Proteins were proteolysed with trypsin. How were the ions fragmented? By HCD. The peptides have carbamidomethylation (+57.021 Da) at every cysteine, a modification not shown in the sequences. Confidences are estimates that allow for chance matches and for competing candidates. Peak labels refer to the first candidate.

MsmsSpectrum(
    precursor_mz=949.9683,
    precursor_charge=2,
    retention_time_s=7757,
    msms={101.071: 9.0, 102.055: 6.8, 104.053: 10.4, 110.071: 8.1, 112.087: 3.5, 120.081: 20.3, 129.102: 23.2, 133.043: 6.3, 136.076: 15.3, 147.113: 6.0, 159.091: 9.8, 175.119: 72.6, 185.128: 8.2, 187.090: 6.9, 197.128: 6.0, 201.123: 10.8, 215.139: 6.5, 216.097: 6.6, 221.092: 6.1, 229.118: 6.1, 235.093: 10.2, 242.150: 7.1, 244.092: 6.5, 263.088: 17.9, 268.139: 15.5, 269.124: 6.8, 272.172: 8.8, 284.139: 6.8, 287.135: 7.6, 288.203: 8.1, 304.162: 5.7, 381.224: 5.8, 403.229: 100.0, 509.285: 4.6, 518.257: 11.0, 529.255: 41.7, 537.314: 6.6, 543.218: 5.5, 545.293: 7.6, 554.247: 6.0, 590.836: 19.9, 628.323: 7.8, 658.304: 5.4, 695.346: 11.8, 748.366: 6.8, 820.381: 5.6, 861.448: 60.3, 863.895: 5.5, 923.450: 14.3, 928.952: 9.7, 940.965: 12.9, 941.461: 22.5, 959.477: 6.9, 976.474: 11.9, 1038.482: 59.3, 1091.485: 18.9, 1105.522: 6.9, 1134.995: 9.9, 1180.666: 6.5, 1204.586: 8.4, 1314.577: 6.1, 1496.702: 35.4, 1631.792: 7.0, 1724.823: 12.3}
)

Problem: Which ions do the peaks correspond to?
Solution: 175.12 is y1 +R; 304.16 is y2 +E; 403.23 is y3 +V; 518.26 is y4 +D; 748.37 is y6 +MV; 861.45 is y7 +L; 976.47 is y8 +D; 1105.52 is y9 +E; 1204.59 is y10 +V; 1631.79 is y14; 268.14 is b2 +[Gln->pyro-Glu]-QR; 381.22 is b3 +L; 509.29 is b4 +Q; 695.35 is b6 +GE; 923.45 is b8 +VE; 1038.48 is b9 +D; 1496.70 is b13; 1724.82 is b15 +VE; 287.14 is y2-NH3; 940.97 is prec-H2O^2; 941.46 is prec-NH3^2; 201.12 is EV-CO internal; 229.12 is EV internal; 242.15 is LQ internal; 101.07 is Imm-Q; 102.06 is Imm-E; 104.05 is Imm-M; 112.09 is Imm-R-NH3

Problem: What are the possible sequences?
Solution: [Gln->pyro-Glu]-QRLQGEVEDLMVDVER (99%)

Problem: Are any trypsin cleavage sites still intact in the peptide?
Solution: No cut occurred after R2, so the count is 1.

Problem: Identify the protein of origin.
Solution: Myosin-3 (MYH3, P11055), residues 1420 to 1435.